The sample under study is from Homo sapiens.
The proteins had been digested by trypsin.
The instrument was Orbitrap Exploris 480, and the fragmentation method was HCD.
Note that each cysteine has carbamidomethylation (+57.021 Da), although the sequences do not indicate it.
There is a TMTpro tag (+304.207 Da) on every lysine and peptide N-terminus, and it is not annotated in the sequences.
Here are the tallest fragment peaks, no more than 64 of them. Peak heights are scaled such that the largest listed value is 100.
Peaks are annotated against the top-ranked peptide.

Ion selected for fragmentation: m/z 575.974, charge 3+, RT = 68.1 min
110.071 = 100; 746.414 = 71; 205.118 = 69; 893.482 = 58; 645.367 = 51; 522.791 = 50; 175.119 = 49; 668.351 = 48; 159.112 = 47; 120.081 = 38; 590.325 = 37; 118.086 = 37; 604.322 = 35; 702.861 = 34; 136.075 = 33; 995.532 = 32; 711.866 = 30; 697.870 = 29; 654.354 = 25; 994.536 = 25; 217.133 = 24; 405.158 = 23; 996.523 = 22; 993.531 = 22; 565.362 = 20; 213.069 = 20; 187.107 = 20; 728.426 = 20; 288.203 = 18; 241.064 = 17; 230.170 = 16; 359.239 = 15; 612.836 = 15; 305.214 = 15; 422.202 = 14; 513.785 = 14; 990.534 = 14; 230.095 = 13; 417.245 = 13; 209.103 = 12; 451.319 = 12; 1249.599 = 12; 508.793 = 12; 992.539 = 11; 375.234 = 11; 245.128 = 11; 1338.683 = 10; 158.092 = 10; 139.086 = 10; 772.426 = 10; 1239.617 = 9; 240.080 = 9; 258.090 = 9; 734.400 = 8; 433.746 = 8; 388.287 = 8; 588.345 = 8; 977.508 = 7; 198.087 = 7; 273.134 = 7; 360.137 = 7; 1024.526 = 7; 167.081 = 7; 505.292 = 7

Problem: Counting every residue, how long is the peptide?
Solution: Number of residues: 13.

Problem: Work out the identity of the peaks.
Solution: 118.086 is y1; 136.075 is Y immonium; 187.107 is y2-H2O; 205.118 is y2; 305.214 is cleaved tag; 513.785 is b7-H2O 2+; 522.791 is b7 2+; 604.322 is b8 2+; 668.351 is b9 2+; 702.861 is b10-H2O 2+; 711.866 is b10 2+; 772.426 is b4-NH3

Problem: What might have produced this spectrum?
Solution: {"QAERPASYQSVSV": "99%"}

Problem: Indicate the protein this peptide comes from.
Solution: Serine racemase (SRR, Q9GZT4), residues 328 to 340.

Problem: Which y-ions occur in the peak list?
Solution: y1 and y2.

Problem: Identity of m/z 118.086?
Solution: For m/z 118.086, the assignment is y1: the last residue (V), charge 1+.

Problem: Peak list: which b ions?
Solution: b7, b8, b9 and b10.